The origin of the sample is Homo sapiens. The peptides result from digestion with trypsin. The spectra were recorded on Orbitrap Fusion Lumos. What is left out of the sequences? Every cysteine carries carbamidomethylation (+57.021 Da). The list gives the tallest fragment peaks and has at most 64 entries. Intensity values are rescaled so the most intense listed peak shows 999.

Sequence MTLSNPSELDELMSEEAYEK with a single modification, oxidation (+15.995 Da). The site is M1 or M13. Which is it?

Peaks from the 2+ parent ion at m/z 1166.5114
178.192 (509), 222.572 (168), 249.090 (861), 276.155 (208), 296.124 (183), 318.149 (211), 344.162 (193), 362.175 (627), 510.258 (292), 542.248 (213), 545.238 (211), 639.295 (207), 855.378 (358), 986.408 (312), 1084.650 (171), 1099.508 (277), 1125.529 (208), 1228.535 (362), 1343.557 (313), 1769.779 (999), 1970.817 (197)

There is a fit between b2 at 249.090, b3 at 362.175 and y15 at 1769.779 and M1, and none between b2 at 249.090, b3 at 362.175 and y15 at 1769.779 and M13. The modification lies on M1, hence M(+15.99)TLSNPSELDELMSEEAYEK.

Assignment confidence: 0.99
Peak identities:
249.090 b2
276.155 y2
344.162 b3-18
362.175 b3
510.258 y4
542.248 int PSELD
545.238 b5-18
639.295 y5
855.378 y7
986.408 y8
1099.508 y9
1228.535 y10
1343.557 y11
1769.779 y15
1970.817 y17